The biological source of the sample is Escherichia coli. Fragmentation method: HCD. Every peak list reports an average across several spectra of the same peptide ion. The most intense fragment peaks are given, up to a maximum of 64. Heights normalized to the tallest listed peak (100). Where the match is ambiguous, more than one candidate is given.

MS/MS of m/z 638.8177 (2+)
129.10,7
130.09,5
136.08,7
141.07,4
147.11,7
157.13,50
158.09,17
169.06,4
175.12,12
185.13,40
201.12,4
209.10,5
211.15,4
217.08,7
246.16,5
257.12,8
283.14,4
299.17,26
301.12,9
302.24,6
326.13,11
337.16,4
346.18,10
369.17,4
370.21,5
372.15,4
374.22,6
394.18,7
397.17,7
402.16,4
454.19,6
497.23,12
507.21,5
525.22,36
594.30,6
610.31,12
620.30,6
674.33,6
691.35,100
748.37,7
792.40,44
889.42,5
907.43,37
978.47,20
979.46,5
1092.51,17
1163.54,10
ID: IANADTPGYQAR - near certain
Modifications: none; Elemental formula: C54H85N17O19; Intensity explained: 73%; Backbone bonds with an ion: 10 of 11; Organism: Escherichia coli; Residues the ladder does not order: G8-Y9
Peaks accounted for:
| m/z | ion |
|---|---|
| 691.35 | y6 |
| 157.13 | a2 |
| 792.40 | y7 |
| 185.13 | b2 |
| 907.43 | y8 |
| 299.17 | b3 |
| 978.47 | y9 |
| 158.09 | y1-NH3 |
| 1092.51 | y10 |
| 175.12 | y1 |
| 1163.54 | y11 |
| 346.18 | y6^2 |
| 301.12 | NAD internal |
| 257.12 | ANA internal |
| 217.08 | DT internal |
| 136.08 | imm Y |
| 674.33 | y6-NH3 |
| 594.30 | y5 |
| 374.22 | y3 |
| 889.42 | y8-H2O |
| 246.16 | y2 |
| 370.21 | b4 |
| 979.46 | y9 M+1 |
| 402.16 | NADT internal |
| 372.15 | ANAD internal |